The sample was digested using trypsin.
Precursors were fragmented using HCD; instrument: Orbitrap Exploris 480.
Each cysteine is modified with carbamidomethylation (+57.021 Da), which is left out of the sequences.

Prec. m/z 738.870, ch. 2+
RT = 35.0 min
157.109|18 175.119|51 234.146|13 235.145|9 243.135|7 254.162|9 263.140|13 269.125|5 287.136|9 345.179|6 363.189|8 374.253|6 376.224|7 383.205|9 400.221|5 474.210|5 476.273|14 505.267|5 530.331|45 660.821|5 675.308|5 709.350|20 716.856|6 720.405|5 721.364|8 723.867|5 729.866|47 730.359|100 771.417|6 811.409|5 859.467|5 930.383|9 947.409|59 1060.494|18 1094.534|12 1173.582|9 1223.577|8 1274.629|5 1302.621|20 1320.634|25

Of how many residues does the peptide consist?
13 residues.

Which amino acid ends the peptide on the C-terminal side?
Arginine, i.e. R.

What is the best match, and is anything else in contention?
RPESTSSSDIIER 0.99

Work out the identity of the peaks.
730.359 [precursor-17^2]; 947.409 [b9]; 175.119 [y1]; 729.866 [precursor-18^2]; 530.331 [y4]; 1320.634 [y12]; 1302.621 [b12]; 1060.494 [b10]; 157.109 [y1-18]; 1094.534 [y10]; 930.383 [b9-17]; 254.162 [b2]; 383.205 [b3]; 287.136 [y2-17]; 1173.582 [b11]; 1223.577 [y11]; 243.135 [int. IE]; 1274.629 [a12]; 400.221 [y3-17]; 660.821 [y12^2]; 474.210 [b9^2]

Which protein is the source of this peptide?
Titin (A0A8R2R2V0), residues 3595 to 3607; it is shared, with other genes numbering 1.

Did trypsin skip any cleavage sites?
It has none.

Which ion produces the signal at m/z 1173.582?
What appears at m/z 1173.582 is b11, namely the first 11 residues (RPESTSSSDII), charge 1+.